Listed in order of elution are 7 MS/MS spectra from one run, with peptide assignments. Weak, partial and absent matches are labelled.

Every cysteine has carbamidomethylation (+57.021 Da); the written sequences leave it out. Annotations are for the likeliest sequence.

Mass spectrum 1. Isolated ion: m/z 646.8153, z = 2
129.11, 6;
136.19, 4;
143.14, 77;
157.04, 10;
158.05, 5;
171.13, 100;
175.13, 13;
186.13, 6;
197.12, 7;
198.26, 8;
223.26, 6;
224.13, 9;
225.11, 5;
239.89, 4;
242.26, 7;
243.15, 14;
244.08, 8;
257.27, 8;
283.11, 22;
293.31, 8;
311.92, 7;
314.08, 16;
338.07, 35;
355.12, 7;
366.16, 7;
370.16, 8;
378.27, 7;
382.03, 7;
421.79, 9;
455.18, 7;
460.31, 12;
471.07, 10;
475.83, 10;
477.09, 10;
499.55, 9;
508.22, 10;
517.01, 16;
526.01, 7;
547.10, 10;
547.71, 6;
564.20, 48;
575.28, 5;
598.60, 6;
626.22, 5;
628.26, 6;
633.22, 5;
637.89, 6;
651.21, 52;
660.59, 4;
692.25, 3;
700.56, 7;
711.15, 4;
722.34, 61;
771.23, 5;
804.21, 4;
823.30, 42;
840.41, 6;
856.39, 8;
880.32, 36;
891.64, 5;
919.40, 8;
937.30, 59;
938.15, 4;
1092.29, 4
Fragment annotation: {"y1 +R": 175.13, "y2 +Y": 338.07, "y4 +PE": 564.20, "y5 +S": 651.21, "y6 +A": 722.34, "y7 +T": 823.30, "y8 +G": 880.32, "y9 +G": 937.30, "b2 +AV": 171.13, "y1-H2O": 157.04, "y4-NH3": 547.10, "y5-H2O": 633.22, "y9-H2O": 919.40, "y9-H2O(2+)": 460.31, "b3-H2O": 224.13, "a2": 143.14, "precursor-H2O(2+)": 637.89, "y9 13C": 938.15}
Leading candidate: AVANGGTASPEYR
Estimated confidence: confident
Residues whose order the peaks leave open: A1-V2, A3-N4, P10-E11

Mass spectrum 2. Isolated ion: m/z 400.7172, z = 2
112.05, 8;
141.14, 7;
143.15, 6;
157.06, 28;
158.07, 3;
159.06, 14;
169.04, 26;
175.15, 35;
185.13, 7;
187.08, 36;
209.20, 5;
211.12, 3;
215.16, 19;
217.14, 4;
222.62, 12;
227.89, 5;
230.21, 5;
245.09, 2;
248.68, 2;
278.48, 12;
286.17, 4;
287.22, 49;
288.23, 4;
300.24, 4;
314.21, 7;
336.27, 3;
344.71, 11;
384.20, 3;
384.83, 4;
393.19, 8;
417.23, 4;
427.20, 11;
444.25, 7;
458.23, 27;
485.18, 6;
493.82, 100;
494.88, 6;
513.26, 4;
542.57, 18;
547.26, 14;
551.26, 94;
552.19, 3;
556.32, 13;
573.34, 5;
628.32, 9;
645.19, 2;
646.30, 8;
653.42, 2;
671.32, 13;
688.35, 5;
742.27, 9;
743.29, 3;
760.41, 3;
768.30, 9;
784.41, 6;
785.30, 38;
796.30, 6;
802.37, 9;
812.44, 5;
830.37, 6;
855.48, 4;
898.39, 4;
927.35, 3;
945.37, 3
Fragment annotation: no assignments
Leading candidate: no peptide assigned

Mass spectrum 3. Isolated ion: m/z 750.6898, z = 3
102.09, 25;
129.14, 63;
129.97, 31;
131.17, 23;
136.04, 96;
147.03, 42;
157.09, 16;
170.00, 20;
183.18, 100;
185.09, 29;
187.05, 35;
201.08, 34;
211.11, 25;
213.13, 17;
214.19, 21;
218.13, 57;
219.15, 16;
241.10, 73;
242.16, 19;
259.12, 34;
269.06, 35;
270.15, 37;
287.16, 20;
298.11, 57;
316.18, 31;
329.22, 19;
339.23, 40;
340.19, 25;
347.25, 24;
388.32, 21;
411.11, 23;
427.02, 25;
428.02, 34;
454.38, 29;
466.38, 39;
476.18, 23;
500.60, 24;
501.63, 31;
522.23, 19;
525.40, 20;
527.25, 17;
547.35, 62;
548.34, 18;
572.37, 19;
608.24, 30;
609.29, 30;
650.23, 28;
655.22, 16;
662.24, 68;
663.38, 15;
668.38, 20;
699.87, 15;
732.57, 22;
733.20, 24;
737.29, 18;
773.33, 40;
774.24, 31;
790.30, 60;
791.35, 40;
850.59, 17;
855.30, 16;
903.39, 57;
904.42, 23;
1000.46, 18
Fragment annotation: {"y1 +K": 147.03, "y2 +A": 218.13, "y3 +E": 347.25, "y4 +E": 476.18, "y5 +A": 547.35, "y6 +D": 662.24, "y7 +Q": 790.30, "y8 +L": 903.39, "y9 +P": 1000.46, "y9(2+)": 500.60, "y11(2+) +ES": 609.29, "y1-H2O": 129.14, "b2-NH3": 298.11, "b3-NH3": 411.11, "b5-NH3": 668.38, "a2": 287.16, "imm Y": 136.04, "y5 13C": 548.34, "y6 13C": 663.38, "y8 13C": 904.42}
Leading candidate: QWLKEEYGESPLQDAEEAK
Estimated confidence: confident
Residues whose order the peaks leave open: Q1-G8, E9-S10

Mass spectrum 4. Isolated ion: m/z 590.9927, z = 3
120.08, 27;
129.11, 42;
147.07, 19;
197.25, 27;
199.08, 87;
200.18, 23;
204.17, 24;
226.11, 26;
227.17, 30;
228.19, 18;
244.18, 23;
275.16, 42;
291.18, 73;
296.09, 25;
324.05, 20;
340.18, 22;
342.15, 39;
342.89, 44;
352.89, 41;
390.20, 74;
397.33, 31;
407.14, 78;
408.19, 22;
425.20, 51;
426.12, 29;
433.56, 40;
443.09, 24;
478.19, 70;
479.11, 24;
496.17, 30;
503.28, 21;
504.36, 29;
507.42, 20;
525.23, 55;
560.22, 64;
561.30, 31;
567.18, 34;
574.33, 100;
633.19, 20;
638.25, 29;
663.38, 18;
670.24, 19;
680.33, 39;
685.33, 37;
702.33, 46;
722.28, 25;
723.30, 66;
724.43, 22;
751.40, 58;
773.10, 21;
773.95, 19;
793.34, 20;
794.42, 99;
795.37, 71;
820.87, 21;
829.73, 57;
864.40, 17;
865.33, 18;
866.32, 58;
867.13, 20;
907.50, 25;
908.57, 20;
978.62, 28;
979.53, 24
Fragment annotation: {"y1 +K": 147.07, "y11(2+)": 638.25, "y14(2+) +GVL": 773.10, "y15(2+) +L": 829.73, "b2 +IL": 227.17, "b5 +GVL": 496.17, "b7 +AL": 680.33, "b8(2+) +I": 397.33, "y1-H2O": 129.11, "a2": 199.08}
Leading candidate: ILGVLALIDQGETDWK
Estimated confidence: fairly confident
Residues whose order the peaks leave open: G3-L5, A6-L7, D9-W15

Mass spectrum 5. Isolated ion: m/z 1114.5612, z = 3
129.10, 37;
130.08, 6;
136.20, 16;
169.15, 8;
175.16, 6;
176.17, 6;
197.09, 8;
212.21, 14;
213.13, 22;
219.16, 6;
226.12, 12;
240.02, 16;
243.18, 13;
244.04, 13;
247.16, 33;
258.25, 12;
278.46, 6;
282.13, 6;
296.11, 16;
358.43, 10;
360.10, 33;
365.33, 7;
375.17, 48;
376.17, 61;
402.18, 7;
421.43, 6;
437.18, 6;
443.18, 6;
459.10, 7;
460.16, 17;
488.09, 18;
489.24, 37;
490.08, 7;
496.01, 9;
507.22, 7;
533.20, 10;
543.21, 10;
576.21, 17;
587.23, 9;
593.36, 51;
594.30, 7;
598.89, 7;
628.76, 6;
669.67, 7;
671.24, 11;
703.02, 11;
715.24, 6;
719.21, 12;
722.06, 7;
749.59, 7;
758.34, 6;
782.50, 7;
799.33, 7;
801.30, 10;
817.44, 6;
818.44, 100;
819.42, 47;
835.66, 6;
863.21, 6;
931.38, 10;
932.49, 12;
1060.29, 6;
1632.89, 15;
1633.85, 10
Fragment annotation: {"y1 +R": 175.16, "y5": 593.36, "y7 +PQ": 818.44, "y8 +L": 931.38, "y11(2+) +YDK": 669.67, "y12(2+) +V": 719.21, "y14 +PV": 1632.89, "y14(2+)": 817.44, "b2 +MD": 247.16, "b3 +L": 360.10, "b4 +E": 489.24, "y5-NH3": 576.21, "a2": 219.16, "imm Y": 136.20, "b4 13C": 490.08, "y5 13C": 594.30, "y7 13C": 819.42, "y14 13C": 1633.85}
Leading candidate: MDLEKPNYIVPDYMPVVYDKLPQPPSHR
Estimated confidence: fairly confident
Residues whose order the peaks leave open: M1-D2, K5-M14, P15-V16, Y18-K20, P22-Q23, P24-H27

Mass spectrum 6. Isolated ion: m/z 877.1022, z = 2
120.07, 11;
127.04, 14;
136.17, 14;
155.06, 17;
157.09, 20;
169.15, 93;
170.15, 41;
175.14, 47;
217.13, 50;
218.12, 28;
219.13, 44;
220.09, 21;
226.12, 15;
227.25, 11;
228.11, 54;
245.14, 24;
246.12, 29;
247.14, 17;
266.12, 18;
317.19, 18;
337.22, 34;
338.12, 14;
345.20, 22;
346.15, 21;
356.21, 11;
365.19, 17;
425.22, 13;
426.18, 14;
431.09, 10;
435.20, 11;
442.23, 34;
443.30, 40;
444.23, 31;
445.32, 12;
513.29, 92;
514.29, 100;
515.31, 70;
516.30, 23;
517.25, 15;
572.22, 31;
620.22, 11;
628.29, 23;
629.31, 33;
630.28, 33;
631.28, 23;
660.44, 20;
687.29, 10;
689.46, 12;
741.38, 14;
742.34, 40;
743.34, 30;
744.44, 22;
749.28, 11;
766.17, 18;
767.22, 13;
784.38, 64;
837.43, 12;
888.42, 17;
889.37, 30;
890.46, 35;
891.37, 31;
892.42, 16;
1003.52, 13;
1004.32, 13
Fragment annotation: no assignments
Leading candidate: none found

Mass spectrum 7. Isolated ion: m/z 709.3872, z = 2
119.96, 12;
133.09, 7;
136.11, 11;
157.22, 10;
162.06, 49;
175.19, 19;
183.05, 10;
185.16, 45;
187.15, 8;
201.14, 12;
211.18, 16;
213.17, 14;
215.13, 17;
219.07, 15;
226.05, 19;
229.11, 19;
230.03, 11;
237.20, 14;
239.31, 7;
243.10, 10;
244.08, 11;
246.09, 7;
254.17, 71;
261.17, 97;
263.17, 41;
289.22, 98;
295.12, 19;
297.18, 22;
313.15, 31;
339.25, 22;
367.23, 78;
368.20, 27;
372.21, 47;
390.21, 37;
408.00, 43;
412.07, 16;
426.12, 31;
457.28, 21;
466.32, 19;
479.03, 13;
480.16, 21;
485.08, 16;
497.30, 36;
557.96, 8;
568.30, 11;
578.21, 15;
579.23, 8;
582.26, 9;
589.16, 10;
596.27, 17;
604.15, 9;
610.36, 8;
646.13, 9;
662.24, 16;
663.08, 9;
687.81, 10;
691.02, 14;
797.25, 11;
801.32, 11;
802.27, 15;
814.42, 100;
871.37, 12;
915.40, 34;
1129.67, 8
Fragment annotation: no assignments
Leading candidate: not identified

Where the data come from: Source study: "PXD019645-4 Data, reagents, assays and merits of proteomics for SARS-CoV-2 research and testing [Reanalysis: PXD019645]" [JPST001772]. Digested with trypsin. Instrument = Orbitrap Fusion Lumos. Expect fragment mass errors of up to 0.5 m/z.